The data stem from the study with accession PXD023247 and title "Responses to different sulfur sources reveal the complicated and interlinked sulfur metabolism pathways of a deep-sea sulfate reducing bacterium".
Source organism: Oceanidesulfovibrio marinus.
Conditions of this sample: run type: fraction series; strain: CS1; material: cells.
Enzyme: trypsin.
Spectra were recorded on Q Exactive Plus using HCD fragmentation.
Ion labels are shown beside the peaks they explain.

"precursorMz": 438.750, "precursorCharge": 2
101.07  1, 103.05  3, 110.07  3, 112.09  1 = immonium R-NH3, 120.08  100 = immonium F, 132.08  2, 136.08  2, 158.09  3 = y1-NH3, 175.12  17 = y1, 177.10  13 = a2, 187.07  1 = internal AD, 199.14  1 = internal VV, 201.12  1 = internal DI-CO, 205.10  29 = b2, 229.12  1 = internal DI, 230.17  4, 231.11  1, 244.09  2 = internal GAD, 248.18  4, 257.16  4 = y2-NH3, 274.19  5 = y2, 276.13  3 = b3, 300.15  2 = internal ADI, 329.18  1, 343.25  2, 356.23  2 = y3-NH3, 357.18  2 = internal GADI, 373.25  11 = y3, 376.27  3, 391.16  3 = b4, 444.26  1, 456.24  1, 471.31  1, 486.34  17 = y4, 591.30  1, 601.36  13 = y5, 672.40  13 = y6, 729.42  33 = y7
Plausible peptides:
- FGADIVVR, secure, 99%
Formula: C40H65N11O11
Calculated mass: 875.4865 Da
Bond coverage: 7 of 7
Protein's organism: Oceanidesulfovibrio marinus
Observed mass: 875.485 Da
Residues whose order the peaks leave open: none